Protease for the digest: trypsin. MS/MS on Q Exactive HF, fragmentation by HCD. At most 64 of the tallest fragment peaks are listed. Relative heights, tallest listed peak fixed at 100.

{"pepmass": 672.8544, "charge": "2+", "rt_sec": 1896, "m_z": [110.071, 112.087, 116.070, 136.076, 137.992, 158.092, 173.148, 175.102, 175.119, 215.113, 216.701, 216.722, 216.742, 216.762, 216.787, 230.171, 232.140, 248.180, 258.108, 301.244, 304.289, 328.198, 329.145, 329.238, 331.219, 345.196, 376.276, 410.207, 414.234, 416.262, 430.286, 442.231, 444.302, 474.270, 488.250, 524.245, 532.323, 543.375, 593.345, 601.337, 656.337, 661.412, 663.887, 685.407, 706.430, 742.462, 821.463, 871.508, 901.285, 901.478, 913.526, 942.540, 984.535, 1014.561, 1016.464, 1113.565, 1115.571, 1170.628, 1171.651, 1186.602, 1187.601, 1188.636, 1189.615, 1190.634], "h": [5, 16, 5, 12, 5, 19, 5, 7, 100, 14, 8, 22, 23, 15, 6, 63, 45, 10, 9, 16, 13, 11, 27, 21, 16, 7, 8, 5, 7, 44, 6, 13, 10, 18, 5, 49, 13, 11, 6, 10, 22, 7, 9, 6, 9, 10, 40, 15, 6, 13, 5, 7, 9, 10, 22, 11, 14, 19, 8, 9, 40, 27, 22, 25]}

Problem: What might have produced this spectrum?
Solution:
* [TMT6plex]-VTYIDYEGR, probability 99%

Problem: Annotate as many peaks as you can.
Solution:
112.087  imm. R-NH3
136.076  imm. Y
158.092  y1-NH3
175.119  y1
215.113  y2-NH3
230.171  tag ion
232.140  y2
301.244  a1
329.238  b1
430.286  b2
524.245  y4
593.345  b3
706.430  b4
821.463  b5
984.535  b6
1016.464  y8
1113.565  b7

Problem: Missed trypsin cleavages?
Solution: Count: 0.

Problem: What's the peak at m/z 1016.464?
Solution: m/z 1016.464 corresponds to y8, i.e. the last 8 residues (TYIDYEGR), charge 1+.

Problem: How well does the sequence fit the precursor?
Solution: The deviation from the calculated m/z of 672.8535 is +1.4 ppm.

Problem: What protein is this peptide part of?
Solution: Cleavage and polyadenylation specificity factor subunit 2 (Cpsf2, A0A0G2KA08), residues 553 to 561.